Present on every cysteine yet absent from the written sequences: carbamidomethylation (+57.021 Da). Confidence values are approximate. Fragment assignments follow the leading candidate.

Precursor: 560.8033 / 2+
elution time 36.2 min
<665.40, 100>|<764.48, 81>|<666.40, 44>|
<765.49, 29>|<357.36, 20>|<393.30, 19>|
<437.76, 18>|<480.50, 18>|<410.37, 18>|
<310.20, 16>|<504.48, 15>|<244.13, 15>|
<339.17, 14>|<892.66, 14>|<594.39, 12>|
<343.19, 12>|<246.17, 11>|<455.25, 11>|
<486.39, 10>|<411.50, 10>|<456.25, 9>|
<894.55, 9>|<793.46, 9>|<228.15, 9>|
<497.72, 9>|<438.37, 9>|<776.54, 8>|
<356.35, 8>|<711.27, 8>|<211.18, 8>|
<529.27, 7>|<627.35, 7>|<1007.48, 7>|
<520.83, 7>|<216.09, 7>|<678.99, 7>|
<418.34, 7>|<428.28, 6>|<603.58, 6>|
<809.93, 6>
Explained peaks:
- 211.18: b2-H2O
- 310.20: y2
- 339.17: b3-H2O
- 357.36: b3
- 428.28: a4
- 438.37: b4-H2O
- 456.25: b4
- 480.50: y4
- 504.48: y9(2+)
- 594.39: y5
- 665.40: y6
- 666.40: y6 isotope
- 764.48: y7
- 765.49: y7 isotope
- 793.46: b8-H2O
- 892.66: y8
- 1007.48: y9
Possible peptides:
#1 LN[+0.9840]QVANAVYK 50%
#2 LNQ[+0.9840]VANAVYK 35%
#3 LNQVAN[+0.9840]AVYK 5%

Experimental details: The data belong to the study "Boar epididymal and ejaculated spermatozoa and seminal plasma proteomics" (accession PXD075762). The analysed material came from Sus scrofa domesticus. SDS protein extraction, SDS-PAGE (4-20%) cut into 20 bands, in-gel digestion, C18 zip-tip cleanup; nanoLC (PepMap C18 50 cm, 90 min gradient) on LTQ Orbitrap Velos, positive DDA top-20 CID. Experimental condition: strain: Pietrain; material: epididymal spermatozoa; health: mature fertile; fraction: gel band 15; extract: SDS extraction, SDS-PAGE in-gel tryptic digest. Digestion was done with trypsin. MS instrument: LTQ Orbitrap Velos | fragmentation: CID. MS2 resolution: low (0.5 m/z tolerance).